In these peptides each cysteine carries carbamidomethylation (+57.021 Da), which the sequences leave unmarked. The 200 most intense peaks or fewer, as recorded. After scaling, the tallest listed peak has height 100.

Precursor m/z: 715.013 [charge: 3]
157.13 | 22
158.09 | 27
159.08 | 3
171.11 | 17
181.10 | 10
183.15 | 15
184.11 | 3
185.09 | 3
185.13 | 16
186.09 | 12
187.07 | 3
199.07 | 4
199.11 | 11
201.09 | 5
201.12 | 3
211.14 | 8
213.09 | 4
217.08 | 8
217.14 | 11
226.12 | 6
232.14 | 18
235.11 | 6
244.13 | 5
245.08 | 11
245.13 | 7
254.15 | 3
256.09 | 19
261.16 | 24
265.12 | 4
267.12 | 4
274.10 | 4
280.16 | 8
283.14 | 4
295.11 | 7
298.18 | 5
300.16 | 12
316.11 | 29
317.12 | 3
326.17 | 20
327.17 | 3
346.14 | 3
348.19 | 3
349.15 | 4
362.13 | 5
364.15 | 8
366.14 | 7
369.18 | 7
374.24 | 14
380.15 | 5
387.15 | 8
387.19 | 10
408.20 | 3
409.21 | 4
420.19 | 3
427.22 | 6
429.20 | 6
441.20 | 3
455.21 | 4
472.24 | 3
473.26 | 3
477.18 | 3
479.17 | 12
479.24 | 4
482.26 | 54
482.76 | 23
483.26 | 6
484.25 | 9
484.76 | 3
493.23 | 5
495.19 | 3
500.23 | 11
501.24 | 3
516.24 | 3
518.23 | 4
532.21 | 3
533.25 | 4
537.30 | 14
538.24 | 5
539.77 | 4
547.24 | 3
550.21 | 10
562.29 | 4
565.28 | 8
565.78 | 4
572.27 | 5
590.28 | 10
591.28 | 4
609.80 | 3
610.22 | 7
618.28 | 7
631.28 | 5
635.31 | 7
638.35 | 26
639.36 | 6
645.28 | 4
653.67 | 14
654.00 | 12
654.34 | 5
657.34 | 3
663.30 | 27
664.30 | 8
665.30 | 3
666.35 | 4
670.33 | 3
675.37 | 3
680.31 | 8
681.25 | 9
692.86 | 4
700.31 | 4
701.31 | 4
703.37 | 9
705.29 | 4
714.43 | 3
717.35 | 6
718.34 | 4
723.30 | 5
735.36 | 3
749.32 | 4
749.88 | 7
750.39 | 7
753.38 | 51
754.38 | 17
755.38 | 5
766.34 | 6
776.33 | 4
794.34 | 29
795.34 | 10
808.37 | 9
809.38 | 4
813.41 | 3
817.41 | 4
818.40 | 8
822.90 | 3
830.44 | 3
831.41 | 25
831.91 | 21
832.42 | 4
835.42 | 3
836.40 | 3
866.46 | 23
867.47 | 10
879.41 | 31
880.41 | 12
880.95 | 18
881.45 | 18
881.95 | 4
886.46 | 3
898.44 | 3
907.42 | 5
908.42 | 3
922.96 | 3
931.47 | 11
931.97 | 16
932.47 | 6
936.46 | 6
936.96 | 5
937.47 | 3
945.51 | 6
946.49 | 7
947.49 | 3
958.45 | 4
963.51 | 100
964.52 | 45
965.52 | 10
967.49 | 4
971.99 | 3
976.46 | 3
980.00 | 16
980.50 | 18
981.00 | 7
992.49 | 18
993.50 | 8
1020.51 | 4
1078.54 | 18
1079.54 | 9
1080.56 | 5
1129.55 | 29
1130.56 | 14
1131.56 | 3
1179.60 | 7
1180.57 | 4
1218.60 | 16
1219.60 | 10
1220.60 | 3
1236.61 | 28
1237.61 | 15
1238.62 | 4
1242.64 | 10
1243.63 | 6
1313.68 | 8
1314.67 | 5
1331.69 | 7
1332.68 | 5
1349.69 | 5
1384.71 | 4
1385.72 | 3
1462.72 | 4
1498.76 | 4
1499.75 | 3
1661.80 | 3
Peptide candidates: {"LADEAYMIGTDPLDTYLNK": "99%"}
Modified residues: none
Calculated mass: 2142.0191 Da
Explained intensity: 58%
Protein: Pyruvate carboxylase n-terminal domain (pycB, O67483)
Order not fixed by the main ion series: L1-A2, N18-K19
What each peak is:
ion	m/z
a2	157.13
int. GT	159.08
int. IG	171.11
int. PL-CO	183.15
int. DP-CO	185.09
b2	185.13
int. AD	187.07
int. TD-H2O	199.07
int. EA	201.09
int. PL	211.14
int. DP	213.09
int. TD	217.08
int. MI-CO	217.14
int. AY	235.11
y2-NH3	244.13
int. DE	245.08
int. MI	245.13
int. GTD-H2O	256.09
y2	261.16
int. TY	265.12
int. YM-CO	267.12
int. GTD	274.10
int. YM	295.11
b3	300.16
int. ADE	316.11
int. ADE M+1	317.12
int. DPL	326.17
int. DPL M+1	327.17
int. EAY-H2O	346.14
int. DTY-H2O	362.13
int. EAY	364.15
y3	374.24
int. DTY	380.15
int. ADEA	387.15
int. IGTD	387.19
int. YMI	408.20
int. TDPL	427.22
b4	429.20
int. DPLD	441.20
a5	472.24
y8-H2O^2	473.26
int. DEAY	479.17
int. AYMI	479.24
y8^2	482.26
y8^2 M+1	482.76
y8^2 M+2	483.26
int. LDTY	493.23
int. EAYM	495.19
b5	500.23
b5 M+1	501.24
y4	537.30
y9^2	539.77
int. PLDTY	590.28
int. PLDTY M+1	591.28
y11-H2O^2	609.80
a6	635.31
y5	638.35
y5 M+1	639.36
b6-H2O	645.28
b6	663.30
b6 M+1	664.30
b6 M+2	665.30
y12-H2O^2	666.35
int. PLDTYL	703.37
y6-H2O	735.36
y6	753.38
y6 M+1	754.38
y6 M+2	755.38
a7	766.34
b7-H2O	776.33
b7	794.34
b7 M+1	795.34
y7	866.46
y7 M+1	867.47
b8	907.42
b8 M+1	908.42
y8-H2O	945.51
y8-NH3	946.49
y8-NH3 M+1	947.49
y8	963.51
y8 M+1	964.52
y8 M+2	965.52
y9	1078.54
y10	1179.60
y11-H2O	1218.60
y11-H2O M+1	1219.60
y11-H2O M+2	1220.60
y11	1236.61
y11 M+1	1237.61
y11 M+2	1238.62
y12-H2O	1331.69
y12	1349.69
y13-H2O	1462.72
Looks chimeric with: NAPTVYNAAIHIAQFWDGR (3+), giving b2 186.09, y2 232.14, b3 283.14, y5 680.31, y6 808.37, y7 879.41, y8 992.49, y9 1129.55, y10 1242.64, y11 1313.68, y12 1384.71, y13 1498.76

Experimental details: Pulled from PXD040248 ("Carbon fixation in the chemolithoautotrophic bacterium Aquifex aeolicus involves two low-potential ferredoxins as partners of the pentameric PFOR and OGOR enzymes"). The material is from Aquifex aeolicus. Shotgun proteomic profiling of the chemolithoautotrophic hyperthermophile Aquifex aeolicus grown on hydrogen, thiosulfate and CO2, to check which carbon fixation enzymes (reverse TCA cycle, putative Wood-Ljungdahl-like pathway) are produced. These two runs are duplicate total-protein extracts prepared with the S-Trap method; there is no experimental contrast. For digestion, trypsin was used. Acquired on Q Exactive with HCD.